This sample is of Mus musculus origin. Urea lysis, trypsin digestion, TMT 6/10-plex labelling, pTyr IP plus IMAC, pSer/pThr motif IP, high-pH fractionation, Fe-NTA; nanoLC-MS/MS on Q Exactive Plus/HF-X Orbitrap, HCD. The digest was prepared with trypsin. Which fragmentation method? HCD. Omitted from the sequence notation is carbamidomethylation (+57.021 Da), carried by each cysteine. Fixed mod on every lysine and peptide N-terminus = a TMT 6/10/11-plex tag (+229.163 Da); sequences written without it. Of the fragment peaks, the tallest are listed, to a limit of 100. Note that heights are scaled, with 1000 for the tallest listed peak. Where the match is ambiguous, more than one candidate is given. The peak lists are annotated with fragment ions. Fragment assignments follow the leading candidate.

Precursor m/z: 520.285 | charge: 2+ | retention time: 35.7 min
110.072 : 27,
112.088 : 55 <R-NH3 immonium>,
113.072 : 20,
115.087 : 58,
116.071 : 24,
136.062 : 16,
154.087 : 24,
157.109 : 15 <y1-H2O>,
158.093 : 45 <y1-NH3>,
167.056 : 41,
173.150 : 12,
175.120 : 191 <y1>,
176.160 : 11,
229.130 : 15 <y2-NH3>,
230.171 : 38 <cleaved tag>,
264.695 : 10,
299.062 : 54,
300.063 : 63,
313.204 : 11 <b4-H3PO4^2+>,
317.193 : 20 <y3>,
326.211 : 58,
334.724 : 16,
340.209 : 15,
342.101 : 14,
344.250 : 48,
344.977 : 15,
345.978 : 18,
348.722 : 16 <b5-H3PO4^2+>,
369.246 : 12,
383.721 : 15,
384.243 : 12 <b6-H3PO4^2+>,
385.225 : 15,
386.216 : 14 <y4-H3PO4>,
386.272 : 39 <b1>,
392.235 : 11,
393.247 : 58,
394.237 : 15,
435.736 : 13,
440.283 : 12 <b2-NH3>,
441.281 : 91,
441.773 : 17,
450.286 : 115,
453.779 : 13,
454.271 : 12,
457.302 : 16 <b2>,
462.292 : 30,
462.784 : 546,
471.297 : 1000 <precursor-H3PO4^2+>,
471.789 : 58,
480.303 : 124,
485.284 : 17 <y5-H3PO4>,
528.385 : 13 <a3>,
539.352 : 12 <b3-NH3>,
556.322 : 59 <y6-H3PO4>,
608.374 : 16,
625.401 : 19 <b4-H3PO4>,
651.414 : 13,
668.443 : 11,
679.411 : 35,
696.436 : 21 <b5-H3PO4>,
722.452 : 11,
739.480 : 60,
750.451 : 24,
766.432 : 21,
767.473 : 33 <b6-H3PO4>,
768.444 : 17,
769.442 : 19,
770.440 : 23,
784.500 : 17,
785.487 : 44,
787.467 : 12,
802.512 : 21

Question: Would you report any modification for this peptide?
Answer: Yes, the following: phosphorylation on S4.

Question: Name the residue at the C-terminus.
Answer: Arginine, i.e. R.

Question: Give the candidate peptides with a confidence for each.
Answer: RAVS(+79.97)AAR
Conf.: high, 99%
Other contenders: none found